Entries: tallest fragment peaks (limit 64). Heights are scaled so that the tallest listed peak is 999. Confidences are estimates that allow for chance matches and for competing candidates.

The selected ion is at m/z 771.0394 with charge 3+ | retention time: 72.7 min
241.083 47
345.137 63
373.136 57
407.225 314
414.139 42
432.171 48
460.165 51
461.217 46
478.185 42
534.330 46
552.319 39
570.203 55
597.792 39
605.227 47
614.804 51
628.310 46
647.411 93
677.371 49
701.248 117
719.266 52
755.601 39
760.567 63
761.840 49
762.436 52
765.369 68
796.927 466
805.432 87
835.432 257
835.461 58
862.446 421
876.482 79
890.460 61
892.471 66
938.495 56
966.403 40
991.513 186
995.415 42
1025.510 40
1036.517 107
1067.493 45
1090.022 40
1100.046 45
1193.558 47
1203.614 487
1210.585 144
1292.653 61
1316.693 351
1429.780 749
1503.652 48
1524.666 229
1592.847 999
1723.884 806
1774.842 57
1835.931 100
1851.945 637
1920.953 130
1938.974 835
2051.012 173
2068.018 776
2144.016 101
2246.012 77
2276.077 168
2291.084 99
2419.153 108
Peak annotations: y3 at 407.225 | y7 at 835.432 | y10 at 1203.614 | y11 at 1316.693 | y12 at 1429.780 | y13 at 1592.847 | y13^2+ at 796.927 | y14 at 1723.884 | y14^2+ at 862.446 | y15 at 1851.945 | y16 at 1938.974 | y17 at 2068.018 | b4 at 373.136 | b5 at 460.165 | b7 at 719.266 | b9 at 995.415 | y16-H2O at 1920.953 | y17-H2O^2+ at 1025.510 | y18-H2O^2+ at 1090.022 | b7-H2O at 701.248 | a4 at 345.137 | a5 at 432.171 | prec-NH3^3+ at 765.369
Candidate peptides:
1. GGEESQMYLIRPDPLSMPYK, secure, 98%
Mods: none
Elemental formula: C102H159N25O32S2
Matched intensity: 72%
Bond coverage: 10 of 19
Order not shown by the fragments: G1-E3, R11-D13, P14-M17, P18-K20

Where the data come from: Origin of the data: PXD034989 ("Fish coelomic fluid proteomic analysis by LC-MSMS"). The protein sample was treated with trypsin for digestion. Measurements were performed with timsTOF Pro as the instrument.